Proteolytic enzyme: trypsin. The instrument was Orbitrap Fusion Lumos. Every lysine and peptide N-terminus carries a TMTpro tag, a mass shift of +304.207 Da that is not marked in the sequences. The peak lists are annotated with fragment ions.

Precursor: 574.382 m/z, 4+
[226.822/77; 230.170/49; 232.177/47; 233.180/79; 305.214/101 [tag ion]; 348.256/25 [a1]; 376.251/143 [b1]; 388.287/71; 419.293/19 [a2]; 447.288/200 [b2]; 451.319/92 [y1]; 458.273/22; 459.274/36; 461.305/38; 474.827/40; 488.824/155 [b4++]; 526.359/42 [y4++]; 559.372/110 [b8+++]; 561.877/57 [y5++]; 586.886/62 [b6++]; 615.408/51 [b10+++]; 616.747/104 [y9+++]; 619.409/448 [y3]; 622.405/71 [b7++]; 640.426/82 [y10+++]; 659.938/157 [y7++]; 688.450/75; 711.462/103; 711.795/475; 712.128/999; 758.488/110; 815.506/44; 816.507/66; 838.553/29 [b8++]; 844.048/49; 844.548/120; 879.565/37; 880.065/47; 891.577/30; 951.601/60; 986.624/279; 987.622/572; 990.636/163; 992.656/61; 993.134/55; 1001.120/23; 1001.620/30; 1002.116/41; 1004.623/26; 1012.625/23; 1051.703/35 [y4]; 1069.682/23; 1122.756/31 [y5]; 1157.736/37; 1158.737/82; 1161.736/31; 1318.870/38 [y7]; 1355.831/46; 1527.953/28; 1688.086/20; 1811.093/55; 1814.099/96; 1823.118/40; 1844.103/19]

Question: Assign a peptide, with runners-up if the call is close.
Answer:
  AAPKPVAKPAK [99%]

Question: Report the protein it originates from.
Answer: Uncharacterized protein (Bd0952, Q6MPA7), residues 51 to 61.

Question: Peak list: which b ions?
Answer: b1, b2, b4, b6, b7, b8 and b10.

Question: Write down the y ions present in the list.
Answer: y1, y3, y4, y5, y7, y9 and y10.

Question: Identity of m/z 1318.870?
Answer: The signal at m/z 1318.870 corresponds to y7, namely the last 7 residues (PVAKPAK), charge 1+.